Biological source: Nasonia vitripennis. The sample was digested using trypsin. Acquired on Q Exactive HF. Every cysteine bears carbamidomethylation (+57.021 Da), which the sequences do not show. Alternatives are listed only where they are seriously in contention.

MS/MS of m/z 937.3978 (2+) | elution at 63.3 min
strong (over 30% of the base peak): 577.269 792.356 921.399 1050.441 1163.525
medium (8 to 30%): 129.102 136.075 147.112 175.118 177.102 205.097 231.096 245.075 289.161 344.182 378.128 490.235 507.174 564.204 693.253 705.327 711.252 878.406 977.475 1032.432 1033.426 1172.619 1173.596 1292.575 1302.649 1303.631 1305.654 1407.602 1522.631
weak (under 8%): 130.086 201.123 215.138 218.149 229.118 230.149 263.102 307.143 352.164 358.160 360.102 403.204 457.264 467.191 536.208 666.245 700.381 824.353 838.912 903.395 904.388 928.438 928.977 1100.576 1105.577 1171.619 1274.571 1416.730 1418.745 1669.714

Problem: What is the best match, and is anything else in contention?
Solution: GFFDDEIEESQSSNNR
Posterior probability: 99%
Other candidates: -

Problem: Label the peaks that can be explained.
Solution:
| m/z | ion |
|---|---|
| 1050.441 | y9 |
| 921.399 | y8 |
| 792.356 | y7 |
| 1163.525 | y10 |
| 577.269 | y5 |
| 177.102 | a2 |
| 705.327 | y6 |
| 1522.631 | y13 |
| 205.097 | b2 |
| 378.128 | int. FDD |
| 1407.602 | y12 |
| 1292.575 | y11 |
| 490.235 | y4 |
| 175.118 | y1 |
| 1033.426 | y9-NH3 |
| 1032.432 | y9-H2O |
| 711.252 | b6 |
| 564.204 | b5-H2O |
| 245.075 | int. DE |
| 507.174 | int. FDDE |
| 693.253 | b6-H2O |
| 289.161 | y2 |
| 467.191 | b4 |
| 263.102 | int. FD |
| 824.353 | b7 |
| 360.102 | int. DDE |
| 1274.571 | y11-H2O |
| 403.204 | y3 |
| 903.395 | y8-H2O |
| 352.164 | b3 |
| 358.160 | int. DEI |
Likely also present: VVEEIAEKVAEETTEAK, charge 2, m/z 937.98; its peaks: y1 147.112, y2 218.149, y8 878.406, y9 977.475, y10 1105.577, y12 1305.654